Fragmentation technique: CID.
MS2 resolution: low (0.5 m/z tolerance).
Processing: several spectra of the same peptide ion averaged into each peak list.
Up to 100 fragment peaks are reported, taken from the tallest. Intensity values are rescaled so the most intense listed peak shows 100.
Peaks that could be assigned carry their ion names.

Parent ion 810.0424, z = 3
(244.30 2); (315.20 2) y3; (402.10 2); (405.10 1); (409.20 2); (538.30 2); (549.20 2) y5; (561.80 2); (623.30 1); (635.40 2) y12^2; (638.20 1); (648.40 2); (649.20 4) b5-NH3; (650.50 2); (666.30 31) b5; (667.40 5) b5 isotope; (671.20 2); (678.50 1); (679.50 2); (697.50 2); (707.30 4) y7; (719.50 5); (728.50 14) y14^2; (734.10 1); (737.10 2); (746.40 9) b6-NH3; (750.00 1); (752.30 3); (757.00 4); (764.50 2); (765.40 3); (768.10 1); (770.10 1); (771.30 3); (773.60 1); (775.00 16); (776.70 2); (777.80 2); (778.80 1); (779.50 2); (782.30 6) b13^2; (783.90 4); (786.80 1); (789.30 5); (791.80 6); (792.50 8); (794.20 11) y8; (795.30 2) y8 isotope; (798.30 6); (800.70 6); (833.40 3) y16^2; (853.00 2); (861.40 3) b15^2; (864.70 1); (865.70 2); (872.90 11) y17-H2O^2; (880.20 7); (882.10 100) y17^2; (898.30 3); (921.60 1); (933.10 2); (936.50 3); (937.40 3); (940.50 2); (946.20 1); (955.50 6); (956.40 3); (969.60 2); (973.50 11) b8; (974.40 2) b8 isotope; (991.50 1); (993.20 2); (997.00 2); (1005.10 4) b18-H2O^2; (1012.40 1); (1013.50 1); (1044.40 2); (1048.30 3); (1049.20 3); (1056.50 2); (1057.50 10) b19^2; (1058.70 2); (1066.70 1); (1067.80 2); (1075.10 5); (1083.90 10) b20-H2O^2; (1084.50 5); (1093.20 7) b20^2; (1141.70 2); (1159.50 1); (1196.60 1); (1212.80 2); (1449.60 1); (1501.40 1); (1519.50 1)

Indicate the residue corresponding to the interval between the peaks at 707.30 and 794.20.
The peaks are 86.90 apart, matching serine (S) with residue mass 87.03.

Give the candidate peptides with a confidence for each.
FEQNFPPIDAEM[Oxidation]QASGTFSAPK
Confidence: confident, 99%

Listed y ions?
y3, y5, y7, y8, y12, y14, y16 and y17.